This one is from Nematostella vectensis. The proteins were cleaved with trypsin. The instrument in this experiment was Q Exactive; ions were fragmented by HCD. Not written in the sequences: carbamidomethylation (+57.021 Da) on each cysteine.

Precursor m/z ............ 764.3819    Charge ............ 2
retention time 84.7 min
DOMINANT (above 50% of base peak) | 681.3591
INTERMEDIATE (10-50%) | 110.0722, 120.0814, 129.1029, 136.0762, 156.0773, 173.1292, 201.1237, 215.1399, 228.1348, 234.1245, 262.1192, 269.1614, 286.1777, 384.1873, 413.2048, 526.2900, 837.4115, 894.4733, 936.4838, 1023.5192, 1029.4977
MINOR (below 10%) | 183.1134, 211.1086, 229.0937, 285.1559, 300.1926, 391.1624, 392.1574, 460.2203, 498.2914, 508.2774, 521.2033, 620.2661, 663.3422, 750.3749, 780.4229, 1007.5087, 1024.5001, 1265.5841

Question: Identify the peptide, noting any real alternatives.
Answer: LNGGYENVPTVDIH
How sure: firm
Other candidates: none

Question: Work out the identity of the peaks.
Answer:
- 156.08: y1
- 269.16: y2
- 384.19: y3
- 681.36: y6
- 780.42: y7
- 894.47: y8
- 1023.52: y9
- 228.13: b2
- 285.16: b3
- 663.34: y6-18
- 211.11: b2-17
- 173.13: TV-28 internal
- 183.11: TV-18 internal
- 201.12: TV internal
- 229.09: NGG internal
- 392.16: NGGY internal
- 413.20: PTVD internal
- 526.29: PTVDI internal
- 110.07: immonium H
- 136.08: immonium Y

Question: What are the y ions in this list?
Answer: y1, y2, y3, y6, y7, y8 and y9.

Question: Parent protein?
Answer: Fe2OG dioxygenase domain-containing protein (NEMVEDRAFT_v1g234891, A7S477), residues 591 to 604.